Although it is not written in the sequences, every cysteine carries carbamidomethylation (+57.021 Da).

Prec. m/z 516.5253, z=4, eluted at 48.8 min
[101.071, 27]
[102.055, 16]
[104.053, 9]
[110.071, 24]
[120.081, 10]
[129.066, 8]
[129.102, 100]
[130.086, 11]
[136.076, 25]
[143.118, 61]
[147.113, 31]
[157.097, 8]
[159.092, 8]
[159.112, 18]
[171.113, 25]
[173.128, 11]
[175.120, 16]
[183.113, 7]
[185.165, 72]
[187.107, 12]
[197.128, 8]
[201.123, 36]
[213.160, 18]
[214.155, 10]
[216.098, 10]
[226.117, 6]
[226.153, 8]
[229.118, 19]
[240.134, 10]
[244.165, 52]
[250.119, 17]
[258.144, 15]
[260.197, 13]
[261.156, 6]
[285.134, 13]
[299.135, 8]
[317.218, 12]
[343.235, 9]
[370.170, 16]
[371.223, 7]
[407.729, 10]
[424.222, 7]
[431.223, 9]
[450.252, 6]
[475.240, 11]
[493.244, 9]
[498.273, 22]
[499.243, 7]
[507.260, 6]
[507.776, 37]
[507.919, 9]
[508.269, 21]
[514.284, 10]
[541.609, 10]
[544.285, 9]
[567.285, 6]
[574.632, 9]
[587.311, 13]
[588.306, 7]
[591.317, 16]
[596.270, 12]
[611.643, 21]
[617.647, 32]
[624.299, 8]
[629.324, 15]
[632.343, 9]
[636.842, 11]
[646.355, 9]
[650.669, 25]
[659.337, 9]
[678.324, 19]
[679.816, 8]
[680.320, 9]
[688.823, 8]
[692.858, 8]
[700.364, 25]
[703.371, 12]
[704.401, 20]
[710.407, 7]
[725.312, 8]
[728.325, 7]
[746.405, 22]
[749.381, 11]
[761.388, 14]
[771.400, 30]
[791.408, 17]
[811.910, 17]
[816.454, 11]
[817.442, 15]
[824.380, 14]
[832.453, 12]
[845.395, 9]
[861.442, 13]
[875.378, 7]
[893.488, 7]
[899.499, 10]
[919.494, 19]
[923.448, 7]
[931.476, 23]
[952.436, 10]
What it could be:
1. IVEVTHEEVQKAADAAQPK (0.99)
Modified residues: none; Error: +1.3 ppm; Backbone bonds with an ion: 13 of 18; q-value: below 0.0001; Order taken from the database: E7-V9, D14-Q17
Fragment annotation: 101.071 -> imm(Q), 102.055 -> imm(E), 110.071 -> imm(H), 129.102 -> y1-H2O+, 130.086 -> y1-NH3+, 147.113 -> y1+, 185.165 -> a2+, 213.160 -> b2+, 226.153 -> y2-H2O+, 244.165 -> y2+, 431.223 -> y16++++, 450.252 -> y9++, 514.284 -> y10++, 541.609 -> y15+++, 574.632 -> y16+++, 617.647 -> y17+++, 629.324 -> y6+, 650.669 -> y18+++, 692.858 -> y13++, 700.364 -> y7+, 761.388 -> y14++, 771.400 -> y8+, 811.910 -> y15++, 861.442 -> y16++, 899.499 -> y9+

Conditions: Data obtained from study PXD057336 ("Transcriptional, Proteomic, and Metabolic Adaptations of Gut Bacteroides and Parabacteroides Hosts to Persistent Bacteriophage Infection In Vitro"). Digested with trypsin. Setup: Orbitrap Exploris 480, HCD.